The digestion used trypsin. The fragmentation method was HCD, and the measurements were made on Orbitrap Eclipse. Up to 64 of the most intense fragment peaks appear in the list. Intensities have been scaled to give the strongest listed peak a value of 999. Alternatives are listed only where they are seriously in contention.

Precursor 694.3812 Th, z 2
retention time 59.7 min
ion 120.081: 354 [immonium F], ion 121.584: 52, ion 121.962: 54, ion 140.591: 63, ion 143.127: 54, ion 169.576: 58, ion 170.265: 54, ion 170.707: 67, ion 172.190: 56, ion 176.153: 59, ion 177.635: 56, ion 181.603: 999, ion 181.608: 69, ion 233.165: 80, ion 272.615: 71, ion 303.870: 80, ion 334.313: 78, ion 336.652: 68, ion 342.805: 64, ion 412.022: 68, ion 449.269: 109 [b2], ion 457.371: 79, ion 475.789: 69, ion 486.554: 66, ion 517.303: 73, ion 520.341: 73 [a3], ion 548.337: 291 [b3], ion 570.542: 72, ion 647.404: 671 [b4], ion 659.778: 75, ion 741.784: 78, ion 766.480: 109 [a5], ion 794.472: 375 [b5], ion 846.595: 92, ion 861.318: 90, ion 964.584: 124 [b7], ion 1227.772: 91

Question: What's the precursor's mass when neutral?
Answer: Subtract 1.00728 from the m/z and multiply the result by 2: 1386.748 Da.

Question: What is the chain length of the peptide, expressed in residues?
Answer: Length: 11 residues.

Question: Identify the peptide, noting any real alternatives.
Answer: {"(tmtpro)-GSVVFLGFSGN": "firm"}